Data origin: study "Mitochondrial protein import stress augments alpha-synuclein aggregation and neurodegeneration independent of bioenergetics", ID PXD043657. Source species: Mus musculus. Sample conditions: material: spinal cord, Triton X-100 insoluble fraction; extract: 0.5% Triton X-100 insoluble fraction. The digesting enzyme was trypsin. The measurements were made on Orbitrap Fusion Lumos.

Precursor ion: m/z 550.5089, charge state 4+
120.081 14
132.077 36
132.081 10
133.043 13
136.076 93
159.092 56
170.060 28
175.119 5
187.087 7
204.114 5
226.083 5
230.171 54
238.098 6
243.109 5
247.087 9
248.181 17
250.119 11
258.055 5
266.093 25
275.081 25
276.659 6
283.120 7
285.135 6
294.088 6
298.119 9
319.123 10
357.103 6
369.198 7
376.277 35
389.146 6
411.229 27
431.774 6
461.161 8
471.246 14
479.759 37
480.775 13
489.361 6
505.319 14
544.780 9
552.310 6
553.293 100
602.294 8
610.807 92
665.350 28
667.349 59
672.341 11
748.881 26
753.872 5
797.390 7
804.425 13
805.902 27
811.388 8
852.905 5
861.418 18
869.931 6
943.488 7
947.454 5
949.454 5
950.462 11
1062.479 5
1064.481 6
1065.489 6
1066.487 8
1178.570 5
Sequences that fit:
* NC[+57.0215]WQNYLDFHRC[+57.0215]EK[+229.1629] (confidence 0.99)
Modifications: carbamidomethylation on C2, carbamidomethylation on C12 and a TMT 6/10/11-plex tag on K14
Elemental formula: C93[13C]4H140N27[15N]O27S2
Calculated mass: 2197.9989 Da
Share of listed intensity explained: 72%
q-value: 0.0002
Protein's organism: Mus musculus
Precursor neutral mass: 2198.006 Da
Marked peaks:
- 120.081: F immonium
- 133.043: C(cam) immonium
- 136.076: Y immonium
- 159.092: W immonium
- 230.171: cleaved tag
- 243.109: int(QN)
- 247.087: a2
- 258.055: b2-17
- 275.081: b2
- 285.135: int(FH)
- 369.198: y6^3+
- 376.277: y1
- 411.229: y4^2+
- 461.161: b3
- 471.246: y5-17^2+
- 479.759: y5^2+
- 505.319: y2
- 544.780: y6-17^2+
- 553.293: y6^2+
- 602.294: y7-17^2+
- 610.807: y7^2+
- 665.350: y3
- 667.349: y8^2+
- 748.881: y9^2+
- 797.390: y10-17^2+
- 804.425: y4-17
- 805.902: y10^2+
- 861.418: y11-17^2+
- 869.931: y11^2+